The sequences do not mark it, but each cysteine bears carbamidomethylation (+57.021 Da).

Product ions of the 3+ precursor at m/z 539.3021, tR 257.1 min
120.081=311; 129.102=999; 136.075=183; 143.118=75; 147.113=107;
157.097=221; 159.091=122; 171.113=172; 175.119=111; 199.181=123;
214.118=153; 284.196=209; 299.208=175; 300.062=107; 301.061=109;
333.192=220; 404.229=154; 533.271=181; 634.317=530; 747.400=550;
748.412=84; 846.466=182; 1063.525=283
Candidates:
#1 GVGLLLGCVLTEAWK (99%)
Theoretical neutral mass: 1614.8803 Da; Mass error: +2.5 ppm; Share of listed intensity explained: 78%; Cleavages seen: 10 of 14; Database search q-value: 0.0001; Observed mass: 1614.884 Da; Residues whose order the peaks leave open: G1-V2, G7-C8
Fragment matches: 147.113 [y1 +K], 333.192 [y2 +W], 404.229 [y3 +A], 533.271 [y4 +E], 634.317 [y5 +T], 747.400 [y6 +L], 846.466 [y7 +V], 1063.525 [y9 +GC], 157.097 [b2 +GV], 214.118 [b3 +G], 129.102 [a2], 143.118 [internal-GL-CO], 171.113 [internal-GL], 284.196 [internal-GLL], 159.091 [imm. W]

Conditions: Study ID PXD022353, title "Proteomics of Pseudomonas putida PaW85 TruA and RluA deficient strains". Species: Pseudomonas putida KT2440. Sample details: strain: PaW85 (KT2440 isogenic); material: whole cells; genotype: truA deletion; medium: M9 glucose + casamino acids; time: mid-log phase. Protease used: trypsin. MS/MS acquired on LTQ Orbitrap XL.